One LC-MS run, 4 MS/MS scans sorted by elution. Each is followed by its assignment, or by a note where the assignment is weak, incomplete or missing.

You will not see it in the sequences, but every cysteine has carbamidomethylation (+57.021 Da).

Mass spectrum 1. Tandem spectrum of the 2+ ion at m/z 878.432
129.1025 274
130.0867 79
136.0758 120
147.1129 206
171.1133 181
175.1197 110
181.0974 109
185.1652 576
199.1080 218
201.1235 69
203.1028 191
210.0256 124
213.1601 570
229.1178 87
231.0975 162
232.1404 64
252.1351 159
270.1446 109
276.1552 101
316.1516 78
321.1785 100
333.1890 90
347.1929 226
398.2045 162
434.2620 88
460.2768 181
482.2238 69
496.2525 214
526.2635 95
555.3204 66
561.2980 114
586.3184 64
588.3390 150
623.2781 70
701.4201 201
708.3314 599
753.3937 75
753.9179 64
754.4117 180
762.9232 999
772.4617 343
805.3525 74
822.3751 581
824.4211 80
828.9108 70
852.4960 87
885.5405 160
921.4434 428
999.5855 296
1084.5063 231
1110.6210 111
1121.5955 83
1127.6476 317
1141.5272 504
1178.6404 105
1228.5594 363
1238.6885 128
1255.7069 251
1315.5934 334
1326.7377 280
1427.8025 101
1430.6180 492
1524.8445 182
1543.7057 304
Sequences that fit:
  LVIDSSGYVNPN[+0.9840]YTGR: 99%
Mods: deamidation on N12 | Theoretical neutral mass: 1754.8475 Da | Matched intensity: 44%
Identified fragments:
175.1197	y1
232.1404	y2
333.1890	y3
496.2525	y4
708.3314	y6
822.3751	y7
921.4434	y8
1084.5063	y9
1141.5272	y10
1228.5594	y11
1315.5934	y12
1430.6180	y13
1543.7057	y14
213.1601	b2
805.3525	y7-NH3
185.1652	a2
201.1235	internal-ID-CO
229.1178	internal-ID
316.1516	internal-IDS
136.0758	imm. Y

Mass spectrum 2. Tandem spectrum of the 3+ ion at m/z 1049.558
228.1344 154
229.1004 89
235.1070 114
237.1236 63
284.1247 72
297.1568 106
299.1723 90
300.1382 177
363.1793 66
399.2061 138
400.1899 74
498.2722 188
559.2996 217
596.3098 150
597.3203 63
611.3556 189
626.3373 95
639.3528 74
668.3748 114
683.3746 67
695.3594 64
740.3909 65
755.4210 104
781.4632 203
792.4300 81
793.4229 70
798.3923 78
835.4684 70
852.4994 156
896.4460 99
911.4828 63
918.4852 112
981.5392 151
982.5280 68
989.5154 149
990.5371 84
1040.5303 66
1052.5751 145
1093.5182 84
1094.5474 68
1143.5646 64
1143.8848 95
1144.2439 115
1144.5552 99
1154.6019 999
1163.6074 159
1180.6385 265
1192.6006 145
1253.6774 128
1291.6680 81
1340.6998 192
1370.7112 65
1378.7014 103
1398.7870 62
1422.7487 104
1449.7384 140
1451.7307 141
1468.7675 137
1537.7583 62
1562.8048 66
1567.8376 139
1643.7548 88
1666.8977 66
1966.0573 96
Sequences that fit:
  AQVQALGLAEAQPMAVVQSVPGAHPVPVYAF picked at isotope +1: 90%
Mods: none | Theoretical neutral mass: 3144.6430 Da | Matched intensity: 65%
Identified fragments:
237.1236	y2
400.1899	y3
596.3098	y5
792.4300	y7
1154.6019	y11
1253.6774	y12
1340.6998	y13
1468.7675	y14
1567.8376	y15
1666.8977	y16
1966.0573	y19
299.1723	b3
498.2722	b5
611.3556	b6
668.3748	b7
781.4632	b8
852.4994	b9
981.5392	b10
1052.5751	b11
1180.6385	b12
1451.7307	y14-NH3
835.4684	b9-NH3
1163.6074	b12-NH3
228.1344	internal-QV
229.1004	internal-PM
235.1070	internal-YA
297.1568	internal-AQP
300.1382	internal-PMA
363.1793	internal-PGAH
399.2061	internal-PMAV
559.2996	internal-PGAHPV
626.3373	internal-PMAVVQ

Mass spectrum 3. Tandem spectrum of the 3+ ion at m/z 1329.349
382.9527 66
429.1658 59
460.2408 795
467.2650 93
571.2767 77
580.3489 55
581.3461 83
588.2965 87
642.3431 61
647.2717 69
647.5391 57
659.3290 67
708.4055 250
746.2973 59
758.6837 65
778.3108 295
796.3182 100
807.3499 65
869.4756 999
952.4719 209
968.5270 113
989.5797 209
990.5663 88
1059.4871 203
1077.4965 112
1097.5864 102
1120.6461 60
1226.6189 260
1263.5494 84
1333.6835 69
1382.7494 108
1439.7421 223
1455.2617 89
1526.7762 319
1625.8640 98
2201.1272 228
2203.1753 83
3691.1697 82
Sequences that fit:
  MDDFSSLPALPQQLIQPLTTYVSGGVEEVPLAQPESK picked at isotope +1: 80%
  something unlisted: 20%
Identified fragments:
460.2408	y4
588.2965	y5
659.3290	y6
869.4756	y8
968.5270	y9
1097.5864	y10
1226.6189	y11
1439.7421	y14
1526.7762	y15
1625.8640	y16
2201.1272	y21
796.3182	b7
1077.4965	b10
571.2767	y5-NH3
1333.6835	y25-NH3++
778.3108	b7-H2O
1059.4871	b10-H2O
467.2650	internal-LPQQ
580.3489	internal-PQQLI
708.4055	internal-PQQLIQ

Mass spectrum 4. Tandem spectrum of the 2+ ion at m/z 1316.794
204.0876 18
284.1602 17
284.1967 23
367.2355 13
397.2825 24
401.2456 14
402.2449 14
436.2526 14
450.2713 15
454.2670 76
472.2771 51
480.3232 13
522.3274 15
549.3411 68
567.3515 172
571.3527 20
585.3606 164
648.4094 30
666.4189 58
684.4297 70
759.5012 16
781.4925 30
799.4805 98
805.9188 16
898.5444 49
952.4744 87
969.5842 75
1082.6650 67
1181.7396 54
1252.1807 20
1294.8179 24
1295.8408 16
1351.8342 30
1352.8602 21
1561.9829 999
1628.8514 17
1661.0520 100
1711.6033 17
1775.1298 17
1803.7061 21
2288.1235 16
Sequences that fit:
  GSSRALVSTLVPLGLVLAVGAVAVGVAR: 90%
Mods: none | Theoretical neutral mass: 2631.5800 Da | Matched intensity: 60%
Identified fragments:
402.2449	y4
799.4805	y9
898.5444	y10
969.5842	y11
1082.6650	y12
1181.7396	y13
1294.8179	y14
1351.8342	y15
1561.9829	y17
781.4925	y17++
1661.0520	y18
284.1967	internal-ALV
367.2355	internal-VPLG
397.2825	internal-LVLA

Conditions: The sample material stems from Homo sapiens. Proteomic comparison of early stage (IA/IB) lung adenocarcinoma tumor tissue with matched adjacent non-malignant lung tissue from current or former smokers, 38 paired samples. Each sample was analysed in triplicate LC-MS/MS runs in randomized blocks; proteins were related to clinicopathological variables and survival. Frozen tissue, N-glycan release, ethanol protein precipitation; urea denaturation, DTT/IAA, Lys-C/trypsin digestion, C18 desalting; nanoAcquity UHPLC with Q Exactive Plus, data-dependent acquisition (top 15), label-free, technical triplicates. Sample conditions: material: lung tissue; clinical group: lung adenocarcinoma tumor; method: nanoLC-MS/MS, Q Exactive Plus, data-dependent, label-free. Fragmentation | HCD.